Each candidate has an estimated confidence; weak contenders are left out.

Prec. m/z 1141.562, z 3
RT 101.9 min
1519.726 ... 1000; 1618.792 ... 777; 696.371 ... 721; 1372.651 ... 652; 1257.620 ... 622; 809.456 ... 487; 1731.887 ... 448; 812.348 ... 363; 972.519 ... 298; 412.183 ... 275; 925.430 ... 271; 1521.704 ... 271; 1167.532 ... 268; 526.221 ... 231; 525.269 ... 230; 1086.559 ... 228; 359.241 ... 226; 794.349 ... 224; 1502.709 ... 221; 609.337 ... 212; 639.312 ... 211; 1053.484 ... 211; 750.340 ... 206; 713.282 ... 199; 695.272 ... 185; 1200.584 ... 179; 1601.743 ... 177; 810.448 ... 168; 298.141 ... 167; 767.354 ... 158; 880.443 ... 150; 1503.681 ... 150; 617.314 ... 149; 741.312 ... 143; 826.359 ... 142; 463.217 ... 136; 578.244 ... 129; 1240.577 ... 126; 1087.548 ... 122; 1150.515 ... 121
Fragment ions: 1519.726 is y13; 1618.792 is y14; 696.371 is y6; 1372.651 is y12; 1257.620 is y11; 809.456 is y7; 1731.887 is y15; 812.348 is b7; 972.519 is y8; 412.183 is internal-NPEA; 925.430 is b8; 1167.532 is b10; 525.269 is internal-PEANI; 1086.559 is y9; 359.241 is y3; 794.349 is b7-H2O; 1502.709 is y13-NH3; 609.337 is y5; 1053.484 is b9; 1200.584 is y10; 1601.743 is y14-NH3; 298.141 is b3-H2O; 741.312 is b6; 463.217 is b4; 578.244 is b5; 1240.577 is y11-NH3; 1150.515 is b10-NH3
Suggested sequence: VSEFDYAIQNPEANIIVFDGNNYISSYALR 0.90
Modified residues: none | Backbone bonds with an ion: 19 of 29 | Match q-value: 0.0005 | From protein: Rhoptry neck protein 5 (PF3D7_0817700, C0H4V4) | Precursor neutral mass: 3421.664 Da | Residues the ladder does not order: V1-F4, P11-I15, S26-Y27, A28-R30

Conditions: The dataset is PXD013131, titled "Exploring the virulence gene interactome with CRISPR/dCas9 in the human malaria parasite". The sample material stems from Plasmodium falciparum 3D7. Recorded for this sample: strain: 3D7. Digest: trypsin. The spectra come from Q Exactive HF-X, and fragmentation was by HCD.